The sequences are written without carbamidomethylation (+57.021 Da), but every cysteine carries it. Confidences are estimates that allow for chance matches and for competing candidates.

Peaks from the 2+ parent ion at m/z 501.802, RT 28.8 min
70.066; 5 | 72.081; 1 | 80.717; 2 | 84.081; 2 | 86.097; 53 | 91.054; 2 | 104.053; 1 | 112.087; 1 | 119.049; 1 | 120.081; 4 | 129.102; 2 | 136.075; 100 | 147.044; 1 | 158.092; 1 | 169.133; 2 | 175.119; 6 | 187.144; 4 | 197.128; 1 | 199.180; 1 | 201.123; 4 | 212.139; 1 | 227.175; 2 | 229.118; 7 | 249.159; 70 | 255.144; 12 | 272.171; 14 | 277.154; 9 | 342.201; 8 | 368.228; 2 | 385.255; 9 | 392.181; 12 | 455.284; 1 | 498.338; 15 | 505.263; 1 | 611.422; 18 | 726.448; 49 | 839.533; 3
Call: YIDLIIPR
ID confidence: 0.99
Modifications: none; Formula: C48H79N11O12; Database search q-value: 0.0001; Order not shown by the fragments: none
Ion assignments: 175.119 (y1) | 272.171 (y2) | 385.255 (y3) | 498.338 (y4) | 611.422 (y5) | 726.448 (y6) | 839.533 (y7) | 277.154 (b2) | 392.181 (b3) | 505.263 (b4) | 158.092 (y1-NH3) | 255.144 (y2-NH3) | 368.228 (y3-NH3) | 249.159 (a2) | 199.180 (internal-LI-CO) | 201.123 (internal-ID-CO) | 227.175 (internal-LI) | 229.118 (internal-ID) | 342.201 (internal-IDL) | 455.284 (internal-IDLI) | 70.066 (Imm-P) | 86.097 (Imm-L/I) | 112.087 (Imm-R-NH3) | 136.075 (Imm-Y)

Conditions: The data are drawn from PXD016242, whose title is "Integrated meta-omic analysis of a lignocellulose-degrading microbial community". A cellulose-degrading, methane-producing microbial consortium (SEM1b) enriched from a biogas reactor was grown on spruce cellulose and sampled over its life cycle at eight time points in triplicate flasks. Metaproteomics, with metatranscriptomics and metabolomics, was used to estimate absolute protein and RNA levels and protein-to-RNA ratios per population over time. Experimental condition: organism: SEM1b microbial consortium (Ruminiclostridium thermocellum, Coprothermobacter proteolyticus, Methanothermobacter thermautotrophicus and others); material: cells from culture; medium: spruce cellulose medium; time: 18 h. Proteolysis: trypsin. These are HCD spectra acquired on Q Exactive.